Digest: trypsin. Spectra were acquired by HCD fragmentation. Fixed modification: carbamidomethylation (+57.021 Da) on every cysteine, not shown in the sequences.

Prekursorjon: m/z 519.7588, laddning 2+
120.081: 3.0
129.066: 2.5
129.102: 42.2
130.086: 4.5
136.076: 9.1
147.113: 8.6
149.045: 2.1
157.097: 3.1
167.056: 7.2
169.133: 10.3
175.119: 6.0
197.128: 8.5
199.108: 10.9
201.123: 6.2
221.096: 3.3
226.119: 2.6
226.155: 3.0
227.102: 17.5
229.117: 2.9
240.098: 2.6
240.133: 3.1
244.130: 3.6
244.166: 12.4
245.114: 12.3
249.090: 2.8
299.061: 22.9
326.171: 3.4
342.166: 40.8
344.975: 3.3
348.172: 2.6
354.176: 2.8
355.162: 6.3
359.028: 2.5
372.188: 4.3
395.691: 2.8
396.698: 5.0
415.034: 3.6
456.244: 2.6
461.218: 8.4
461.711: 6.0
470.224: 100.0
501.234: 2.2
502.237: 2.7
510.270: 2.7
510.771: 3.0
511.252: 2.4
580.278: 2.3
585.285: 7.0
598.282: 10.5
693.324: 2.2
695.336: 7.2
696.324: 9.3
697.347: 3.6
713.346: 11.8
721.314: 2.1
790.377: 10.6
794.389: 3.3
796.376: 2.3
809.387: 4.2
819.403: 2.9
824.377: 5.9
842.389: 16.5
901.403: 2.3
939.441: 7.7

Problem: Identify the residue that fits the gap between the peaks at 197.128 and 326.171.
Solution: The gap amounts to 129.043; the matching residue is glutamate (E) at residue mass 129.043.

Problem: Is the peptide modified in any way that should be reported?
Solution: No, none to report.

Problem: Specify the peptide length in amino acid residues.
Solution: The peptide has 9 residues.

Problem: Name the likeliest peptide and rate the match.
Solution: VPEQDKPPE
Confidence: very strong

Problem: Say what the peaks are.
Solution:
- a2, 169.133
- b2, 197.128
- internal-KP, 226.155
- y2-H2O, 227.102
- internal-DK, 244.130
- y2, 245.114
- b3, 326.171
- y3, 342.166
- y6-H2O(2+), 348.172
- internal-PEQ, 355.162
- internal-QDK, 372.188
- y8-H2O(2+), 461.218
- y8-NH3(2+), 461.711
- y8(2+), 470.224
- internal-EQDK, 501.234
- y5, 585.285
- internal-PEQDK, 598.282
- y6-H2O, 695.336
- y6-NH3, 696.324
- b6, 697.347
- y6, 713.346
- y7-H2O, 824.377
- y7, 842.389
- y8, 939.441